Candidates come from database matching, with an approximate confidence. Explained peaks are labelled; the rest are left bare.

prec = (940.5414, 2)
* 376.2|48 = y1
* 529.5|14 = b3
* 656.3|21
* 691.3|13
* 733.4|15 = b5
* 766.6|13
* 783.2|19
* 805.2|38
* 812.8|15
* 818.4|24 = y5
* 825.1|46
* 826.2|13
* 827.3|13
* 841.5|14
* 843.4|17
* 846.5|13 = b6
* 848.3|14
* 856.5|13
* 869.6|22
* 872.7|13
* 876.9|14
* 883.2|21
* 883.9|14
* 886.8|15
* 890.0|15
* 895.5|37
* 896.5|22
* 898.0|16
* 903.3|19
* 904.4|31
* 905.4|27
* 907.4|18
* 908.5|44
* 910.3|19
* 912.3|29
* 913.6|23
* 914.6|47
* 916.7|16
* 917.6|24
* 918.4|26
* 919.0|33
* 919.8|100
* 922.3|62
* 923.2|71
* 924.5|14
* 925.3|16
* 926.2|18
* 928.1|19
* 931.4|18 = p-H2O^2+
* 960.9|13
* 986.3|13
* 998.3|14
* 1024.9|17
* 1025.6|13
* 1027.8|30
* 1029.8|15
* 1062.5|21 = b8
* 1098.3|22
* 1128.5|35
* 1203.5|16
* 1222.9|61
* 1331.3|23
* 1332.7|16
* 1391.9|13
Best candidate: [TMT6plex]-IGEGFLTDLSQ[Deamidated]LK[TMT6plex]
Probability: 30%
Neutral mass: 1879.068 Da

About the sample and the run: Derived from Mus musculus. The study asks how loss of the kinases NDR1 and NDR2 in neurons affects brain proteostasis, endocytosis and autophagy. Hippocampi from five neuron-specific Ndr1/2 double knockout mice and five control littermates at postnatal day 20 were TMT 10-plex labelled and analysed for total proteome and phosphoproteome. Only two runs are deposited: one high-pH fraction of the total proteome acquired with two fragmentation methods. Experimental condition: strain: C57BL/6J background; material: hippocampus; time: postnatal day 20; extract: total proteome (phospho-enrichment flow-through), high-pH reversed-phase fraction; tmt mix: 5 control and 5 Ndr1/2 double knockout hippocampi; fraction: high-pH fraction 4. Digestion enzyme: trypsin. Acquisition: CID on Orbitrap Eclipse. Fragment tolerance: 0.5 m/z.